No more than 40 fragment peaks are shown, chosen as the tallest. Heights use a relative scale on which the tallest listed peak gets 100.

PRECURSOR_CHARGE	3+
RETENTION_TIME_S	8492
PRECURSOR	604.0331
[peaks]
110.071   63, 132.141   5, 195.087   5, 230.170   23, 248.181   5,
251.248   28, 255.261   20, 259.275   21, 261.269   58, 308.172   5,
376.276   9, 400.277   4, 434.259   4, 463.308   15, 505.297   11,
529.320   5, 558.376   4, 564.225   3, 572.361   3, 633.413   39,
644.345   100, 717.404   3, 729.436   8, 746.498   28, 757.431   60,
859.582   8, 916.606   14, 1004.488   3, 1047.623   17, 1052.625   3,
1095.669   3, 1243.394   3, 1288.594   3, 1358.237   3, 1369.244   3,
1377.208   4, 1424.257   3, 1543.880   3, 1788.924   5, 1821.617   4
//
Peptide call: [TMT6plex]-AVEDIHGLIGLSK[TMT6plex]
Match confidence: 0.99
Other possibilities: none in contention
PTMs: a TMT 6/10/11-plex tag on the N-terminus and a TMT 6/10/11-plex tag on K13
Theoretical neutral mass: 1809.0766 Da
Error: +0.5 ppm
Bonds covered: 10 of 12
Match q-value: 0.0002
Taxon: Mytilus galloprovincialis
Order not fixed by the main ion series: A1-V2, G10-L11
Assigned peaks:
immonium H	110.07
internal-HG	195.09
whole tag	230.17
internal-IHG	308.17
y1	376.28
b2	400.28
y2	463.31
b3	529.32
y3-18	558.38
y4	633.41
b4	644.35
a5	729.44
y5	746.50
b5	757.43
y6	859.58
y7	916.61

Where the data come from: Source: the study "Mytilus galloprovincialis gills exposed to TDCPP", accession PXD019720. Organism of origin: Mytilus galloprovincialis. Sample details: run type: fraction series; material: gills; mixed conditions: control, solvent control (acetone) and TDCPP 10 µg/L at 7 and 28 days; extract: high pH reversed-phase peptide fraction; fraction: fraction 6. The proteins had been digested by trypsin. The peptides were measured on LTQ Orbitrap Elite.